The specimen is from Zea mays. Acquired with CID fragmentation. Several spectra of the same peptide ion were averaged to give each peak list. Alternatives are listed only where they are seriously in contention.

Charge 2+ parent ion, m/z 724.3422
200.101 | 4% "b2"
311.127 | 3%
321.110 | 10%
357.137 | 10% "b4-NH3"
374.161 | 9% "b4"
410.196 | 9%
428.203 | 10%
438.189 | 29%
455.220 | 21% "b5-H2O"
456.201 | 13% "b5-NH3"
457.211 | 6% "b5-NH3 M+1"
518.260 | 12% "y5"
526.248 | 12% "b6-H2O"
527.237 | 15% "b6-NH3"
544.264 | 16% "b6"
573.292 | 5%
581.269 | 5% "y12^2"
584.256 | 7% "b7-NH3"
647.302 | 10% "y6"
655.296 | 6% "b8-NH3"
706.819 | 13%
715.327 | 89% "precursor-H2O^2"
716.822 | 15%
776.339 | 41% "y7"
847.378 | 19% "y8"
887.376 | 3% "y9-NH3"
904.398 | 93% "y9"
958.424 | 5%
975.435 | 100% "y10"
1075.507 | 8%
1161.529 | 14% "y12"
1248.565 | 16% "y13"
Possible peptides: {"QASSVAGAEEQSGAR": "secure"}
PTMs: none
Molecular formula: C56H94N20O25
Theoretical neutral mass: 1446.6699 Da
Share of listed intensity explained: 83%
Cleavages seen: 9 of 14
Order not fixed by the main ion series: Q1-A2, Q11-R15